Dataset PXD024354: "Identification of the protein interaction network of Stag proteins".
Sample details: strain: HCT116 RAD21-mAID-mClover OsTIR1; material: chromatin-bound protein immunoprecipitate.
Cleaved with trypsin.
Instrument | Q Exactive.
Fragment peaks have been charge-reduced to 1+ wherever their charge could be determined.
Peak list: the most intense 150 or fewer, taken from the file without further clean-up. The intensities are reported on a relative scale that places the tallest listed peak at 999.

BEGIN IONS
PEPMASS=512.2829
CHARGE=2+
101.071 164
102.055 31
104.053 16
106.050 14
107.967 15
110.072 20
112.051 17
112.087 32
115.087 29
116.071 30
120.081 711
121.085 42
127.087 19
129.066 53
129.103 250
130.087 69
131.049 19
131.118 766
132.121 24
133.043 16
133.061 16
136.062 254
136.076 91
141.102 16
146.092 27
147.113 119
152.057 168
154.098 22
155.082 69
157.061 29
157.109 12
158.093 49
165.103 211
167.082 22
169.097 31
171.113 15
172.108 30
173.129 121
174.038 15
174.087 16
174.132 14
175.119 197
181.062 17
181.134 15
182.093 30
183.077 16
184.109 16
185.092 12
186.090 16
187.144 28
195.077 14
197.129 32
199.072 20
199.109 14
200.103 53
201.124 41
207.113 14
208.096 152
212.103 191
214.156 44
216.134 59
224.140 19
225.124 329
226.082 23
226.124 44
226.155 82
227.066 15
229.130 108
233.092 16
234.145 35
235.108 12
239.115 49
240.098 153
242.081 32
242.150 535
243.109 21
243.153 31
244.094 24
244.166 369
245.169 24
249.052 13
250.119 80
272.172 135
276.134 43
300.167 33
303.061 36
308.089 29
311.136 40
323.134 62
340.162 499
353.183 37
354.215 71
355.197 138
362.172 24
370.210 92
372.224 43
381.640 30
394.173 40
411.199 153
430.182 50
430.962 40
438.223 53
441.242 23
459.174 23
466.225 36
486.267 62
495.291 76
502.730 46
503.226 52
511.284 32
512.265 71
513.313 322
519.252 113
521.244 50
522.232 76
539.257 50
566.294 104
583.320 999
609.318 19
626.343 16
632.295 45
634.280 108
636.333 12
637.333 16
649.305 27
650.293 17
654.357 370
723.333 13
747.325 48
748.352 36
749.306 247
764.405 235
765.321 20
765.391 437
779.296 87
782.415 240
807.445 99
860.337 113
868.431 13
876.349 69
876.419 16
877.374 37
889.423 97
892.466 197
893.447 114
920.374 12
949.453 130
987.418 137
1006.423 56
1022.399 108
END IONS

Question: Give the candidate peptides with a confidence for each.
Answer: LQQAPNQPK
Confidence: 0.99
Runners-up: none

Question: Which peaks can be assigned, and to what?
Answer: 583.32 = y5 | 242.15 = b2 | 340.16 = PNQ internal | 765.39 = y7-NH3 | 654.36 = y6 | 244.17 = y2 | 225.12 = b2-NH3 | 129.10 = y1-H2O | 782.42 = y7 | 101.07 = immonium Q | 411.20 = QAPN internal | 355.20 = y3-NH3 | 147.11 = y1 | 893.45 = y8-NH3 | 566.29 = y5-NH3 | 370.21 = b3 | 226.16 = y2-H2O | 354.22 = y3-H2O | 130.09 = y1-NH3 | 486.27 = y4 | 214.16 = a2 | 226.12 = b2-NH3 M+1 | 372.22 = y3 | 353.18 = b3-NH3 | 243.15 = b2 M+1 | 245.17 = y2 M+1 | 441.24 = b4 | 224.14 = b2-H2O | 637.33 = y6-NH3

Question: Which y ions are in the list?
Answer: y1, y2, y3, y4, y5, y6 and y7.

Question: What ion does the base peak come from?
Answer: What appears at m/z 583.320 is y5, namely the last 5 residues (PNQPK), charge 1+.

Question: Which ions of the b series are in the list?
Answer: b2, b3 and b4.

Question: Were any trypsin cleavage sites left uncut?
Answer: No missed cleavages.